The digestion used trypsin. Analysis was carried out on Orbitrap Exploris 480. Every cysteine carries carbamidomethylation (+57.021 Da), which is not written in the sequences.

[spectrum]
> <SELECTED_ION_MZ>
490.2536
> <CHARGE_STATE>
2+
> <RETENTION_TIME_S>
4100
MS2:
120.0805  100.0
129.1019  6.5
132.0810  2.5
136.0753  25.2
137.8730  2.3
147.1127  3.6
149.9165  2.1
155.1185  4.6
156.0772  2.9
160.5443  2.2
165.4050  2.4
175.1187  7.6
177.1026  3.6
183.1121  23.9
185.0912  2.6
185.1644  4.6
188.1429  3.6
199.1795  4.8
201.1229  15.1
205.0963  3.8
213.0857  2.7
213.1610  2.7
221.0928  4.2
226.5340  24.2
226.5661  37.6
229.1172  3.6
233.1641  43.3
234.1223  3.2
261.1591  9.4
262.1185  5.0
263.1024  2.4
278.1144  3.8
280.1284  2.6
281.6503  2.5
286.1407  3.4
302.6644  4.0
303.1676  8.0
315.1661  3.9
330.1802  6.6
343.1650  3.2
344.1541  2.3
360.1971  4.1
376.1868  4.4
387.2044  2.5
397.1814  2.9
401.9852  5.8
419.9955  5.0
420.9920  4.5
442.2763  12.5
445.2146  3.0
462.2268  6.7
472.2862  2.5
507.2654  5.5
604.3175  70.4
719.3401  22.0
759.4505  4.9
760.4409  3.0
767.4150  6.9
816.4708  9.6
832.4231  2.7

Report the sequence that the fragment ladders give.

Precursor: m/z 490.2536; charge: 2+; neutral mass: 978.493 Da.

y ladder (C-terminus first), start = water + proton (19.018):
y1 175.1187: +156.1009 = R
y3 360.1971: +185.0784 = a gap (could be A + N, or G + Q, in either order)
y4 507.2654: +147.0683 = F
y5 604.3175: +97.0521 = P
y6 719.3401: +115.0226 = D
y7 832.4231: +113.0830 = L/I
Subtract the last y ion from the whole peptide (MH+): 147.08 = F

b series, reading in from the N-terminus, initial value a proton (1.007):
b2 261.1591: +260.1518 = a gap (could be F + L/I, in either order)
b3 376.1868: +115.0277 = D

What the steps support is FLDPF[185.0784 Da]R; they leave the rest open. L is written for L/I.

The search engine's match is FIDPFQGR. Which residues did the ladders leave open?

185.0784 Da is QG, whose residues add up to 185.080.
Calculated mass 978.492 Da; observed 978.493 Da.

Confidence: 99%
Peaks accounted for: 175.1187 is y1, 360.1971 is y3, 507.2654 is y4, 604.3175 is y5, 302.6644 is y5(2+), 719.3401 is y6, 832.4231 is y7, 261.1591 is b2, 376.1868 is b3, 233.1641 is a2, 185.0912 is internal DP-CO, 201.1229 is internal ID-CO, 213.0857 is internal DP, 229.1172 is internal ID, 120.0805 is F immonium